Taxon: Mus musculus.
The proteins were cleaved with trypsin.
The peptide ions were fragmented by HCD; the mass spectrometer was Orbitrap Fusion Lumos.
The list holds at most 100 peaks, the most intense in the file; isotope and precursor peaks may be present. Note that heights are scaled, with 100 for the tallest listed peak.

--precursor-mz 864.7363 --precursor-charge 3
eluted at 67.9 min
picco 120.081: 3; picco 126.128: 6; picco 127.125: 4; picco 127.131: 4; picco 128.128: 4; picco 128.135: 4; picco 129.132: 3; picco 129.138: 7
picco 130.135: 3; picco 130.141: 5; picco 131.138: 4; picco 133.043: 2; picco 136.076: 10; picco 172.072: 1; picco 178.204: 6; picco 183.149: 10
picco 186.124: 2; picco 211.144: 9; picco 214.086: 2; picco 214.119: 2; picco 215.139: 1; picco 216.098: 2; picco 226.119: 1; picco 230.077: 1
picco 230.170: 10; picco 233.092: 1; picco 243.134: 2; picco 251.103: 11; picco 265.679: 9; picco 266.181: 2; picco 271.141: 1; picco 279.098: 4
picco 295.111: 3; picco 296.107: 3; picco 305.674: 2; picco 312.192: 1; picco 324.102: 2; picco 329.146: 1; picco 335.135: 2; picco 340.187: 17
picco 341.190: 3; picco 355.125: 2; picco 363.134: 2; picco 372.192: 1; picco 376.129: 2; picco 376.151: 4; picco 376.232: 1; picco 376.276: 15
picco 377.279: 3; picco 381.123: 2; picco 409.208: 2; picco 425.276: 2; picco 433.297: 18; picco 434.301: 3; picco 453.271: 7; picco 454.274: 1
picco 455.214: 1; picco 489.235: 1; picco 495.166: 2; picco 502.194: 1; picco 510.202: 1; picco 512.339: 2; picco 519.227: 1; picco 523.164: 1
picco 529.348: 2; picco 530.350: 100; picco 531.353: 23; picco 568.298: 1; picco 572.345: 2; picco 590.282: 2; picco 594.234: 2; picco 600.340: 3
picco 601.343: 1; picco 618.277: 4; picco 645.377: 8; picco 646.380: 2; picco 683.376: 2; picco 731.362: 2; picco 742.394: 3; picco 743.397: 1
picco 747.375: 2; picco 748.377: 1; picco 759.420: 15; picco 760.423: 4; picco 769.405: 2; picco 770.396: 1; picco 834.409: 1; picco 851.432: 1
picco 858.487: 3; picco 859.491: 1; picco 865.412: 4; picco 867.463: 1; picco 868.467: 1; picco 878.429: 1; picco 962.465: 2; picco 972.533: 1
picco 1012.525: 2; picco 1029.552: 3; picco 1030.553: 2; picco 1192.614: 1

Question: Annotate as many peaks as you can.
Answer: y1 +K(tmt) = 376.276, y2 +G = 433.297, y3 +P = 530.350, y3^2 = 265.679, y4 +D = 645.377, y5 +N = 759.420, y6 +V = 858.487, y7 +N = 972.533, y8 +G = 1029.552, y9 +Y = 1192.614, b2 +DY = 279.098, b3 +P = 376.151, b4 +L = 489.235, b5 +E = 618.277, b6 +L = 731.362, b7 +F = 878.429, y3-H2O = 512.339, y5-NH3 = 742.394, y8-NH3 = 1012.525, a2 = 251.103, a5 = 590.282, int GN = 172.072, int PL-CO = 183.149, int NV-CO = 186.124, int PL = 211.144, int NV = 214.119, int LE-CO = 215.139, int SQ = 216.098, int ND = 230.077, int LE = 243.134, int GNV = 271.141, int FM(ox) = 295.111, int C(cam)Y-CO = 296.107, int C(cam)Y = 324.102, int VND = 329.146, int YGN = 335.135, int PLE = 340.187, int M(ox)SQ = 363.134, int SQC(cam) = 376.129, int C(cam)YG = 381.123, int PLEL = 453.271, int C(cam)YGN = 495.166, int FM(ox)SQ = 510.202, int M(ox)SQC(cam) = 523.164, int PLELF = 600.340, int PLELFM(ox) = 747.375, immonium F = 120.081, immonium C(cam) = 133.043, immonium Y = 136.076, tag ion = 230.170, tag reporter = 126.128, tag reporter = 127.125, tag reporter = 127.131, tag reporter = 128.128, tag reporter = 128.135, tag reporter = 129.132, tag reporter = 129.138, tag reporter = 130.135, tag reporter = 130.141, tag reporter = 131.138, y3^2+i = 266.181, int PLE+i = 341.190, y1+i = 377.279, y2+i = 434.301, int PLEL+i = 454.274, y3+i = 531.353, int PLELF+i = 601.343, y4+i = 646.380, y5-NH3+i = 743.397, int PLELFM(ox)+i = 748.377, y5+i = 760.423, y6+i = 859.491, y8+i = 1030.553

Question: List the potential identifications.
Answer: DYPLELFM(ox)SQC(cam)YGNVNDPGK(tmt)
Confidence: confident
Alternative assignments: n/a